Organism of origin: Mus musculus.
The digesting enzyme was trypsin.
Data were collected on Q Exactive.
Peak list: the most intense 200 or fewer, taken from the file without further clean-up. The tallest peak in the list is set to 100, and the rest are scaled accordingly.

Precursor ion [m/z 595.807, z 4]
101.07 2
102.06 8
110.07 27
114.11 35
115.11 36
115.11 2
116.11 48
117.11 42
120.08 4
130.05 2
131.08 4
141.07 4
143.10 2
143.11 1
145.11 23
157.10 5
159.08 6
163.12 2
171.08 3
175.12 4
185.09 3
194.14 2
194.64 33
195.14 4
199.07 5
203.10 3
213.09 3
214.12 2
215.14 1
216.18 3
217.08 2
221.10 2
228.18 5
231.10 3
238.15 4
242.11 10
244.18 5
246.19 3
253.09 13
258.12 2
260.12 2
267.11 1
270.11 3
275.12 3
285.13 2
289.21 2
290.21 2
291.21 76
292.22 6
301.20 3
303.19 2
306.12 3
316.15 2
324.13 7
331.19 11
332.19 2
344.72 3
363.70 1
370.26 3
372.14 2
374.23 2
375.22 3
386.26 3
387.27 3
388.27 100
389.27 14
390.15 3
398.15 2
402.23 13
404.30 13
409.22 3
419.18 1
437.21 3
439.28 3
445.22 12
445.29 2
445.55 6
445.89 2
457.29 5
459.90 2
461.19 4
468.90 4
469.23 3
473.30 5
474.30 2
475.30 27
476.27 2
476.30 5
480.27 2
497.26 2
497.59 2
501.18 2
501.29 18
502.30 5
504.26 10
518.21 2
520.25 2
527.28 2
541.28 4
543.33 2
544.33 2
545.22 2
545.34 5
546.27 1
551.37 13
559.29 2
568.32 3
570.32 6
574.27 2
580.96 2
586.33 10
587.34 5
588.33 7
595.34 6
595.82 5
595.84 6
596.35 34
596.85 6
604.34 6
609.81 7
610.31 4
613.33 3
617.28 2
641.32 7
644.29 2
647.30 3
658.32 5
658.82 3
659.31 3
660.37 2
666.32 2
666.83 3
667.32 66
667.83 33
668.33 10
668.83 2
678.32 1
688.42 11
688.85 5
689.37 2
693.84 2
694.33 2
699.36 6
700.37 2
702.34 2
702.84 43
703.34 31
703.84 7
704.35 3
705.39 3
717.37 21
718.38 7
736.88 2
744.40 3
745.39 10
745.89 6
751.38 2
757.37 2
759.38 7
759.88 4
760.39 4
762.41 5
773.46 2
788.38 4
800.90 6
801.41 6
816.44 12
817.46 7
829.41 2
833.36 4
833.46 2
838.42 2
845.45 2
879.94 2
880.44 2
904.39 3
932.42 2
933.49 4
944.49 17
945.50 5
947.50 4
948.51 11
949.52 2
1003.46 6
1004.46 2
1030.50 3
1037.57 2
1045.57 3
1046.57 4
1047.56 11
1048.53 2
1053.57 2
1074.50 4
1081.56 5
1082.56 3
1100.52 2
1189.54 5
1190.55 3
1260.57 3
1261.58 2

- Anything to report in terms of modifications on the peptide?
  Yes. Modification entry: an iTRAQ 4-plex tag on the N-terminus and an iTRAQ 4-plex tag on K19.

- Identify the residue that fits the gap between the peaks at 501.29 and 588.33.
  Gap 87.04: serine (S), residue mass 87.03.

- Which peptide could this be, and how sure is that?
  [+144.1021]-WAVSEVQHHDAITGTESPK[+144.1021]
Estimated confidence: secure, 99%

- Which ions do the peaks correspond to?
  101.07 → Q immonium
102.06 → E immonium
110.07 → H immonium
114.11 → reporter
115.11 → reporter
115.11 → reporter
116.11 → reporter
117.11 → reporter
131.08 → TG-CO internal
141.07 → TG-H2O internal
145.11 → whole tag
157.10 → SP-CO internal
159.08 → TG internal
185.09 → SP internal
194.64 → y2(2+)
195.14 → y2(2+) isotope
199.07 → SE-H2O internal
203.10 → TE-CO internal
213.09 → TE-H2O internal
215.14 → IT internal
217.08 → SE internal
231.10 → TE internal
238.15 → y3(2+)
242.11 → TGT-H2O internal
253.09 → HD internal
260.12 → TGT internal
275.12 → HH internal
291.21 → y1
292.22 → y1 isotope
303.19 → a1
316.15 → VSE internal
324.13 → HDA internal
331.19 → b1
332.19 → b1 isotope
370.26 → y2-H2O
374.23 → a2
388.27 → y2
389.27 → y2 isotope
390.15 → HHD internal
402.23 → b2
437.21 → HDAI internal
445.22 → b10(3+)
445.55 → b10(3+) isotope
445.89 → b10(3+) 2nd isotope
457.29 → y3-H2O
461.19 → HHDA internal
468.90 → b11(3+)
469.23 → b11(3+) isotope
473.30 → a3
474.30 → a3 isotope
475.30 → y3
476.30 → y3 isotope
480.27 → y8-NH3(2+)
501.29 → b3
502.30 → b3 isotope
518.21 → QHHD internal
541.28 → b8(2+)
559.29 → b14(3+)
570.32 → b4-H2O
586.33 → y4-H2O
587.34 → y4-H2O isotope
588.33 → b4
604.34 → y4
609.81 → b9(2+)
610.31 → b9(2+) isotope
658.32 → b10-H2O(2+)
658.82 → b10-H2O(2+) isotope
659.31 → b10-H2O(2+) 2nd isotope
667.32 → b10(2+)
667.83 → b10(2+) isotope
668.33 → b10(2+) 2nd isotope
668.83 → b10(2+) 3rd isotope
693.84 → b11-H2O(2+)
694.33 → b11-NH3(2+)
699.36 → b5-H2O
700.37 → b5-H2O isotope
702.84 → b11(2+)
703.34 → b11(2+) isotope
703.84 → b11(2+) 2nd isotope
704.35 → b11(2+) 3rd isotope
705.39 → y5
717.37 → b5
718.38 → b5 isotope
744.40 → y6-H2O
745.39 → y6-NH3
759.38 → b12(2+)
759.88 → b12(2+) isotope
760.39 → b12(2+) 2nd isotope
762.41 → y6
800.90 → b13-H2O(2+)
801.41 → b13-H2O(2+) isotope
816.44 → b6
829.41 → b14-H2O(2+)
838.42 → b14(2+)
845.45 → y7-H2O
879.94 → b15-H2O(2+)
880.44 → b15-H2O(2+) isotope
944.49 → b7
945.50 → b7 isotope
1053.57 → a8
1081.56 → b8
1082.56 → b8 isotope

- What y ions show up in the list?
  y1, y2, y3, y4, y5 and y6.

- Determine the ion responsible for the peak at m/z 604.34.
  The signal at m/z 604.34 is annotated y4: the last 4 residues (ESPK), charge 1+.

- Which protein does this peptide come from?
  Epididymis-specific alpha-mannosidase (Man2b2, O54782), residues 412 to 430.